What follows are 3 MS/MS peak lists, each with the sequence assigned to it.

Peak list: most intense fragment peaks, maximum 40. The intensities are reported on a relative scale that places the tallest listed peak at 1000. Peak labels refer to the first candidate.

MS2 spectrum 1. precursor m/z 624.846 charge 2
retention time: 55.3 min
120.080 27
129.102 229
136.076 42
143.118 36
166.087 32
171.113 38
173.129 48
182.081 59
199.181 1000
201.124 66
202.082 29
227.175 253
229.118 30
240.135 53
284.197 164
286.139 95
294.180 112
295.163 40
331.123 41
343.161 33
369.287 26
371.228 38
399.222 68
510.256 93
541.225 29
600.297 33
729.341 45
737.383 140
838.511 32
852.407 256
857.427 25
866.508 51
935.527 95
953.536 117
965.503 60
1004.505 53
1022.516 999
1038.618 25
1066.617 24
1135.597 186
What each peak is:
120.080  imm. F
143.118  int. IG-CO
166.087  y1
171.113  int. IG
199.181  a2
201.124  int. ID-CO
202.082  int. NS
227.175  b2
229.118  int. ID
284.197  b3
286.139  int. GID
294.180  y2
331.123  int. NSE
343.161  int. DIN
399.222  int. IGID
510.256  y4
737.383  y6
852.407  y7
965.503  y8
1004.505  y9-H2O
1022.516  y9
1135.597  y10
Proposed peptide: IIGIDINSEKF
How sure: 99%
Calculated mass: 1247.6762 Da
Observed mass: 1247.677 Da

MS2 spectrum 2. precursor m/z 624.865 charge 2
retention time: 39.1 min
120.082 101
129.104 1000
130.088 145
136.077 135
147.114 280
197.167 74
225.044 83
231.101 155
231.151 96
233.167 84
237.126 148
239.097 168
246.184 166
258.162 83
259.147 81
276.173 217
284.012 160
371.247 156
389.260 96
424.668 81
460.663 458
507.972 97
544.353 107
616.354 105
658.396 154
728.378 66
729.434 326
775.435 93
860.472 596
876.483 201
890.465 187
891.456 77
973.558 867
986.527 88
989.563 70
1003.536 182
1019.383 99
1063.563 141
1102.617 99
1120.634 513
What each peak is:
120.082  imm. F
129.104  y1-H2O
130.088  y1-NH3
147.114  y1
246.184  y2
258.162  b2-H2O
259.147  b2-NH3
276.173  b2
371.247  b3-H2O
389.260  b3
544.353  y5
616.354  precursor-NH3++
658.396  y6
729.434  y7
860.472  y8
890.465  b8
973.558  y9
986.527  b9-NH3
1102.617  b10
1120.634  y10
Proposed peptide: KFLMANGQLVK
How sure: 99%
Calculated mass: 1247.7060 Da
Observed mass: 1247.715 Da

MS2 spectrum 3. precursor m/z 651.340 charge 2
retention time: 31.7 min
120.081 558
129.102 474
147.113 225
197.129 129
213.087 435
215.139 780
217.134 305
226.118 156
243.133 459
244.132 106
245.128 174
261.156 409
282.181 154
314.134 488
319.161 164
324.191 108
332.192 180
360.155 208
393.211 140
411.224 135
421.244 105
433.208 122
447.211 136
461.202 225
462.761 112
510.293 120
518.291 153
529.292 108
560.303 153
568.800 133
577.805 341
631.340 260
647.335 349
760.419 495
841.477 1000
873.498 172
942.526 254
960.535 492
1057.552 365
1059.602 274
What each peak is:
120.081  imm. F
129.102  y1-H2O
147.113  y1
213.087  int. PD
217.134  a2
244.132  y2-NH3
245.128  b2
261.156  y2
282.181  int. PLA
314.134  int. PDT
332.192  y3
360.155  b3
421.244  y8++
433.208  a4
461.202  b4
462.761  y9-H2O++
510.293  int. PLALD
560.303  y5
568.800  y11-H2O++
577.805  y11++
631.340  y6
841.477  y8
942.526  y9
1057.552  y10
Proposed peptide: FPDTPLALDANK
How sure: 99%
Calculated mass: 1300.6663 Da
Observed mass: 1300.665 Da

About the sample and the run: Sample origin: Homo sapiens. Fragmented using HCD.